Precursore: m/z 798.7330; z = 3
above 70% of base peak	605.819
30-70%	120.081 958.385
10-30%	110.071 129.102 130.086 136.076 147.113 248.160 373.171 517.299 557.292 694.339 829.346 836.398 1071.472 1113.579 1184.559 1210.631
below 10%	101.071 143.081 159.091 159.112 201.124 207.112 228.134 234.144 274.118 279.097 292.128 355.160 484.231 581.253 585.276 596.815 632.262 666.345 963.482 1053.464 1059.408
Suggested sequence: AQFHTEDELLPPEQELPTATK
Match confidence: 99%
Elemental formula: C106H164N26O37 | Monoisotopic mass: 2393.1751 Da | Mass error: +0.9 ppm | Share of listed intensity explained: 75% | Backbone bonds with an ion: 10 of 20 | Residues the ladder does not order: A1-H4, E6-D7, P12-L16, P17-A19
Annotated peaks: 101.071 -> imm(Q); 110.071 -> imm(H); 120.081 -> imm(F); 129.102 -> y1-H2O; 130.086 -> y1-NH3; 147.113 -> y1; 248.160 -> y2; 355.160 -> int PEQ; 484.231 -> b4; 517.299 -> y5; 557.292 -> y10++; 581.253 -> int PPEQE; 585.276 -> b5; 596.815 -> y11-H2O++; 605.819 -> y11++; 694.339 -> int PPEQEL; 829.346 -> b7; 958.385 -> b8; 1053.464 -> b9-H2O; 1071.472 -> b9; 1113.579 -> y10; 1184.559 -> b10; 1210.631 -> y11

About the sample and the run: Sample: Drosophila melanogaster. Cleaved with trypsin. Precursors were fragmented using HCD; instrument: Q Exactive.